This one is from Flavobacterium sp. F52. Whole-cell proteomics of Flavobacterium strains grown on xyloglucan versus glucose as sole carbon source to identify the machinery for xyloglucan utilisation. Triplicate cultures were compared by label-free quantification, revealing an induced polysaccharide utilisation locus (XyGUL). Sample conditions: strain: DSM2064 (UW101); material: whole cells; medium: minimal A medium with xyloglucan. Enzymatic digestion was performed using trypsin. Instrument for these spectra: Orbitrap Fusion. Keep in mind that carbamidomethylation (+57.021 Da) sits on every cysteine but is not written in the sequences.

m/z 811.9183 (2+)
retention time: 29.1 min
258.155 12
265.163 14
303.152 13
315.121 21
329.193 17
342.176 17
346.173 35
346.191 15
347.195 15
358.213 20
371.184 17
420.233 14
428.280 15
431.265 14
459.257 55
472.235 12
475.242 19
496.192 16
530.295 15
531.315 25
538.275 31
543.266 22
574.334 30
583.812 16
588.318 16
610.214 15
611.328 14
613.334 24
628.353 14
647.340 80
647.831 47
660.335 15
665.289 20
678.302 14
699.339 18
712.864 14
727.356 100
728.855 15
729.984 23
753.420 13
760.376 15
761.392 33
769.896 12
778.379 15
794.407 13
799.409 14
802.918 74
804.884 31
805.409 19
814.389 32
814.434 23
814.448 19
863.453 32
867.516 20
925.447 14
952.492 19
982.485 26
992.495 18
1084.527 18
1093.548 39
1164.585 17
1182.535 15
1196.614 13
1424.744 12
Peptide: TPFIATETTSGLQTR 99%
Molecular formula: C70H115N19O25 | Calculated mass: 1621.8312 Da | Bond coverage: 8 of 14 | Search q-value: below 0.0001
Fragment matches:
258.155 12 <y(2)-18>
265.163 14 <none>
303.152 13 <none>
315.121 21 <none>
329.193 17 <none>
342.176 17 <none>
346.173 35 <b(3)>
346.191 15 <none>
347.195 15 <none>
358.213 20 <int(PFI)>
371.184 17 <none>
420.233 14 <none>
428.280 15 <none>
431.265 14 <a(4)>
459.257 55 <b(4)>
472.235 12 <none>
475.242 19 <none>
496.192 16 <none>
530.295 15 <b(5)>
531.315 25 <none>
538.275 31 <y(10)-18(2+)>
543.266 22 <none>
574.334 30 <y(5)>
583.812 16 <none>
588.318 16 <none>
610.214 15 <none>
611.328 14 <none>
613.334 24 <b(6)-18>
628.353 14 <none>
647.340 80 <none>
647.831 47 <none>
660.335 15 <none>
665.289 20 <none>
678.302 14 <none>
699.339 18 <none>
712.864 14 <y(13)(2+)>
727.356 100 <none>
728.855 15 <none>
729.984 23 <none>
753.420 13 <none>
760.376 15 <b(7)>
761.392 33 <y(14)(2+)>
769.896 12 <none>
778.379 15 <none>
794.407 13 <none>
799.409 14 <none>
802.918 74 <parent-18(2+)>
804.884 31 <none>
805.409 19 <none>
814.389 32 <none>
814.434 23 <none>
814.448 19 <none>
863.453 32 <y(8)>
867.516 20 <none>
925.447 14 <none>
952.492 19 <none>
982.485 26 <none>
992.495 18 <y(9)>
1084.527 18 <none>
1093.548 39 <y(10)>
1164.585 17 <y(11)>
1182.535 15 <none>
1196.614 13 <none>
1424.744 12 <y(13)>